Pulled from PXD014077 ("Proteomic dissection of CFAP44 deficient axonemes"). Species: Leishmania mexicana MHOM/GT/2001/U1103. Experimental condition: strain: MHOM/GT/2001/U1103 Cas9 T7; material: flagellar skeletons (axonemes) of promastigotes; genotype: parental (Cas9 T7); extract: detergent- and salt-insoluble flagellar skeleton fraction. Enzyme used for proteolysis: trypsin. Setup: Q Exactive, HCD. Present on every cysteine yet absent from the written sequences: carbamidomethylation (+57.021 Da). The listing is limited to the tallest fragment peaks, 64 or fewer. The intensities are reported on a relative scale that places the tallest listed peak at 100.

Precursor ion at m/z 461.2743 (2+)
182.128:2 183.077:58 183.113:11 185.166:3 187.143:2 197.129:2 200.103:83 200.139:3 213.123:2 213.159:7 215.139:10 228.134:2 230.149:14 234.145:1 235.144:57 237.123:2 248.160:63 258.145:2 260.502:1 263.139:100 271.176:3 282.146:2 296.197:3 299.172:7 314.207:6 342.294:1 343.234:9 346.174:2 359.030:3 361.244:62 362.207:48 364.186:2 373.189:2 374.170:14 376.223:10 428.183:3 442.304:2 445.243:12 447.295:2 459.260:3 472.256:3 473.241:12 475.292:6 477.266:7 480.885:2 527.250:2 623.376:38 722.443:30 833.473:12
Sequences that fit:
  AQVYVLTK [98%]
Calculated monoisotopic mass: 920.5331 Da
Precursor mass error: +1.0 ppm
Explained intensity: 88%
Bond coverage: 4 of 7
Protein: Elongation factor Tu (LMXM_18_0740, E9ARL1)
Position in protein: 326-333
Species: Leishmania mexicana
Fragment assignments: 183.077 [b2-NH3] | 185.166 [VL-CO internal] | 187.143 [LT-CO internal] | 197.129 [LT-H2O internal] | 200.103 [b2] | 200.139 [QV-CO internal] | 213.159 [VL internal] | 215.139 [LT internal] | 228.134 [QV internal] | 230.149 [y2-H2O] | 235.144 [VY-CO internal] | 248.160 [y2] | 263.139 [VY internal] | 271.176 [a3] | 282.146 [b3-NH3] | 296.197 [VLT-H2O internal] | 299.172 [b3] | 314.207 [VLT internal] | 343.234 [y3-H2O] | 361.244 [y3] | 362.207 [VYV internal] | 376.223 [YVL internal] | 442.304 [y4-H2O] | 475.292 [VYVL internal] | 477.266 [YVLT internal] | 623.376 [y5] | 722.443 [y6] | 833.473 [y7-NH3]